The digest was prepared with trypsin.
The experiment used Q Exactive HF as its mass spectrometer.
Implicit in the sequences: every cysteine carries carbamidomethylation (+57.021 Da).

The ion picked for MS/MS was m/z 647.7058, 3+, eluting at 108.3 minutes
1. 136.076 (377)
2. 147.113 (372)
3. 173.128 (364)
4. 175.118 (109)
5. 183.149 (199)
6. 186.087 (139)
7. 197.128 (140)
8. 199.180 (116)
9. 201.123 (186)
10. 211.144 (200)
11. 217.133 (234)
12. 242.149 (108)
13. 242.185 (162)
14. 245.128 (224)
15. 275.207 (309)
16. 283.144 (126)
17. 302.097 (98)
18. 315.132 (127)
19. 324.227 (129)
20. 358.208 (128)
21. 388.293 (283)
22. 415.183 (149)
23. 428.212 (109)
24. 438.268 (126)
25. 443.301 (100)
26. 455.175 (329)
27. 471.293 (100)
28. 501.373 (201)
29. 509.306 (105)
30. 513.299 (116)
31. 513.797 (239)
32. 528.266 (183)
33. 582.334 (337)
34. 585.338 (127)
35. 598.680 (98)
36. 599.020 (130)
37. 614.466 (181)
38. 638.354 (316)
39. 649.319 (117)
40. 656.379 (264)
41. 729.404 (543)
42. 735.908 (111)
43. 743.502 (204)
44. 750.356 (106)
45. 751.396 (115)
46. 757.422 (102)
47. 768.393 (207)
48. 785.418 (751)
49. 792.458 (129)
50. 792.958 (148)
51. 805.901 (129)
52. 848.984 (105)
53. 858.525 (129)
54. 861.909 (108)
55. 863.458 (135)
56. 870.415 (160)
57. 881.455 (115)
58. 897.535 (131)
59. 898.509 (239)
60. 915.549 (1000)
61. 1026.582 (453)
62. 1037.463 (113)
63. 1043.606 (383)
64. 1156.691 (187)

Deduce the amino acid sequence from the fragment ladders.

Precursor m/z = 647.7058, charge = 3+, neutral mass = 1940.096 Da.

Reading the y ions from the C-terminus, with water plus a proton (19.018) as the start:
y1 147.113: +128.095 = K
y2 275.207: +128.094 = K
y3 388.293: +113.086 = L/I
y4 501.373: +113.080 = L/I
y5 614.466: +113.093 = L/I
y6 743.502: +129.036 = E
y7 858.525: +115.023 = D
y8 915.549: +57.024 = G
y9 1043.606: +128.057 = Q
y10 1156.691: +113.085 = L/I
Beyond the last y ion, up to the whole peptide (MH+): 784.41 = a gap, not read here

b ladder, starting at 1.007 for a proton, read from the N-terminus:
b2 245.128: +244.121 = a gap consistent with F + P, or L/I + M
b3 358.208: +113.080 = L/I
b4 471.293: +113.085 = L/I
b5 585.338: +114.045 = N
b6 656.379: +71.041 = A
b7 785.418: +129.039 = E
b8 898.509: +113.091 = L/I
b9 1026.582: +128.073 = Q

What the steps support is [gap 244.121]LLNAELQGDELLLKK; they leave the rest open. Read L as L or I.

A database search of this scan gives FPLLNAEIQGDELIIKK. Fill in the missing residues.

244.121 = FP (calculated 244.121)
The peptide's calculated mass is 1940.098 Da.

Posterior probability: 0.99
Fragment matches:
147.113	y1
275.207	y2
388.293	y3
501.373	y4
614.466	y5
743.502	y6
858.525	y7
915.549	y8
1043.606	y9
1156.691	y10
735.908	y13^2
792.458	y14^2
848.984	y15^2
897.535	y16^2
598.680	y16^3
245.128	b2
358.208	b3
471.293	b4
585.338	b5
656.379	b6
785.418	b7
898.509	b8
1026.582	b9
513.299	y9-18^2
513.797	y9-17^2
638.354	b6-18
768.393	b7-17
217.133	a2
443.301	a4
757.422	a7
183.149	internal-PL-28
186.087	internal-NA
211.144	internal-PL
242.149	internal-IQ
242.185	internal-IK
302.097	internal-GDE
315.132	internal-NAE
324.227	internal-PLL
415.183	internal-GDEL
428.212	internal-LNAE
438.268	internal-PLLN
509.306	internal-PLLNA
599.020	y16^3 iso1
792.958	y14^2 iso1